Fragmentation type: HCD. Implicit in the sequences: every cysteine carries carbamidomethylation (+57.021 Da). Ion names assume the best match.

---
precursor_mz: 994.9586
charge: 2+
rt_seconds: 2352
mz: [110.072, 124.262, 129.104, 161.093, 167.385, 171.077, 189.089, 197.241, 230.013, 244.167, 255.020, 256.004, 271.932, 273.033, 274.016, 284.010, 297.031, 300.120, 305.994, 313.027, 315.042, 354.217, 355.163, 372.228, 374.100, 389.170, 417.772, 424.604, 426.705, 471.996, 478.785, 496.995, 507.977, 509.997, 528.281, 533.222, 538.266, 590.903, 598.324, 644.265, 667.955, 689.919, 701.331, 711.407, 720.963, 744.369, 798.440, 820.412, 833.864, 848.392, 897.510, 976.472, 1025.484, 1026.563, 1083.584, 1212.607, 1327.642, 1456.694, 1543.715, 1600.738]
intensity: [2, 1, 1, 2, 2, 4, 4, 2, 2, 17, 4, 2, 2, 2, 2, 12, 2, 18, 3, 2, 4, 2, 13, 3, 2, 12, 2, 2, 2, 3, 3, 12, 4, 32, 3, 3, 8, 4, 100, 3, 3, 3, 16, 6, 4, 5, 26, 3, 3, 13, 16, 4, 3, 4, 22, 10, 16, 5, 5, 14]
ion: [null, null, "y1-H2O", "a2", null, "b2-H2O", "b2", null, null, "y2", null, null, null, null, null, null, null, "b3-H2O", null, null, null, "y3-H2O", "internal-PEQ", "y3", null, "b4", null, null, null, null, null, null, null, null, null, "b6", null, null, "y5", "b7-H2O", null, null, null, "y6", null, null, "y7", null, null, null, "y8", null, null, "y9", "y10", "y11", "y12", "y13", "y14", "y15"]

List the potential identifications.
TSEAGSEDEGEVSLPEQPK
Probability: 0.99

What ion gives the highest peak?
The peak at m/z 598.324 is y5: the last 5 residues (PEQPK), charge 1+.

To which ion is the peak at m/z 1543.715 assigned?
The ion y14 accounts for m/z 1543.715: the last 14 residues (SEDEGEVSLPEQPK), charge 1+.